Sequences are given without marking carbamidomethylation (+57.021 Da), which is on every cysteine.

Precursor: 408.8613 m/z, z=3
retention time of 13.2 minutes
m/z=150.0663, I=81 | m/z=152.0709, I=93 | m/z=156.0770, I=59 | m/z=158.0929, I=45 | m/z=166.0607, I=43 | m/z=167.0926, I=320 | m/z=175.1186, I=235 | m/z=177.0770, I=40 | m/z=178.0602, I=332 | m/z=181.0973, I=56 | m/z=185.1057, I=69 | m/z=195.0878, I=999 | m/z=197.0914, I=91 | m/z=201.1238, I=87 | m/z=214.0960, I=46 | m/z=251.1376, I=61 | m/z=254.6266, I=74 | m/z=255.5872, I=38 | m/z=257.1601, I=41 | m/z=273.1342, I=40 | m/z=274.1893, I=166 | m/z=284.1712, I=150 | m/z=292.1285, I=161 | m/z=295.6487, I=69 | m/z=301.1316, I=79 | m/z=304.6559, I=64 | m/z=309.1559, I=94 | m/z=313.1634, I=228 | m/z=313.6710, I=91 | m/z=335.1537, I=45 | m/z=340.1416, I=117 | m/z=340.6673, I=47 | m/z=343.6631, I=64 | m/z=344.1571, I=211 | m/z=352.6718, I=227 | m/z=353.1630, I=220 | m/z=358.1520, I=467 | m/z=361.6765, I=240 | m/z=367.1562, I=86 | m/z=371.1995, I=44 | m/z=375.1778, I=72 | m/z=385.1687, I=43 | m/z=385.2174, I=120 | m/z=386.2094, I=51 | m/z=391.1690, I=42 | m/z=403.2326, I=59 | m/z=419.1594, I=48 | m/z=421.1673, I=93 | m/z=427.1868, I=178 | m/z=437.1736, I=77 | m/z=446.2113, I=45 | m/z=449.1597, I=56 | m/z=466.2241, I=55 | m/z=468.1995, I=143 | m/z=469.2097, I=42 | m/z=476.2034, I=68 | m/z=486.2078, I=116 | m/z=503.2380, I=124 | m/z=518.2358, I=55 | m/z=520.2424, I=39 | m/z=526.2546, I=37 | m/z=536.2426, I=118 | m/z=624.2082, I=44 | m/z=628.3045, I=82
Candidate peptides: {"GHYQNVVEVR with an aluminium ion in place of three protons (+23.958 Da); the site is not settled": "90%"}
Source protein: Semenogelin-1 (SEMG1, P04279)
Organism: Homo sapiens
Precursor neutral mass: 1223.562 Da
Identified fragments: 158.0929 [y1-NH3]; 167.0926 [a2]; 175.1186 [y1]; 177.0770 [b2-H2O]; 195.0878 [b2]; 214.0960 [y3²⁺]; 254.6266 [y4-H2O²⁺]; 257.1601 [y2-NH3]; 273.1342 [int(HY-CO)]; 274.1893 [y2]; 292.1285 [int(YQ)]; 301.1316 [int(HY)]; 304.6559 [y5-NH3²⁺]; 313.1634 [y5²⁺]; 340.1416 [b3-H2O]; 358.1520 [b3]; 361.6765 [y6-NH3²⁺]; 427.1868 [y3]; 468.1995 [b4-H2O]; 476.2034 [b8²⁺]; 486.2078 [b4]; 526.2546 [y4]

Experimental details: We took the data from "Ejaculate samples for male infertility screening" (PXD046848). Organism of origin: Homo sapiens. Sample details: material: seminal plasma; clinical group: healthy normozoospermic fertile. Enzymatic digestion was performed using trypsin. For these measurements the instrument was Q Exactive HF.